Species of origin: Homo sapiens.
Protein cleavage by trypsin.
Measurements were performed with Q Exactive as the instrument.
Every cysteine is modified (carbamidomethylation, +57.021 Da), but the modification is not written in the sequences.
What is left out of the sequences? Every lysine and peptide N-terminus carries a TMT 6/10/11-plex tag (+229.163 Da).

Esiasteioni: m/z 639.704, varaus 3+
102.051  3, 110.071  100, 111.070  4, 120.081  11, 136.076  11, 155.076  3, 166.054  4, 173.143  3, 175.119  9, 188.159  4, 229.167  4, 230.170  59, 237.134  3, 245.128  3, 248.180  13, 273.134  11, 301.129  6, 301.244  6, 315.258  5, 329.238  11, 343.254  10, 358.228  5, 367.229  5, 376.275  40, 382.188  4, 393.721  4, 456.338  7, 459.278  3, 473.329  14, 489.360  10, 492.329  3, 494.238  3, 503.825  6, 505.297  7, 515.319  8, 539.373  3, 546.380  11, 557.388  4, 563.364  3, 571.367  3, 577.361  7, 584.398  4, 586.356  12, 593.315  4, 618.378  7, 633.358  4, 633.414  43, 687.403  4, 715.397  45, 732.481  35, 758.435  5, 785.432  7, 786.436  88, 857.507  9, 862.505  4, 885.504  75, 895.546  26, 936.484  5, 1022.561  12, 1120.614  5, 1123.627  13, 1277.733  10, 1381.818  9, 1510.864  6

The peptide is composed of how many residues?
The peptide has 13 residues.

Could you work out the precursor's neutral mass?
Mass (neutral) 1916.090 Da, computed as (m/z − 1.00728) × 3.

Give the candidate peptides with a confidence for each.
VWAEAVHYVSGLK (prob. 0.99)

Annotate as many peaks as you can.
m/z 110.071: imm H
m/z 136.076: imm Y
m/z 230.170: tag ion
m/z 237.134: VH internal
m/z 273.134: HY-CO internal
m/z 301.129: HY internal
m/z 301.244: a1
m/z 329.238: b1
m/z 358.228: y5-NH3++
m/z 376.275: y1
m/z 489.360: y2
m/z 515.319: b2
m/z 546.380: y3
m/z 586.356: b3
m/z 593.315: b8++
m/z 633.414: y4
m/z 687.403: a4
m/z 715.397: b4
m/z 732.481: y5
m/z 758.435: a5
m/z 786.436: b5
m/z 857.507: a6
m/z 885.504: b6
m/z 895.546: y6
m/z 1022.561: b7

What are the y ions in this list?
y1, y2, y3, y4, y5 and y6.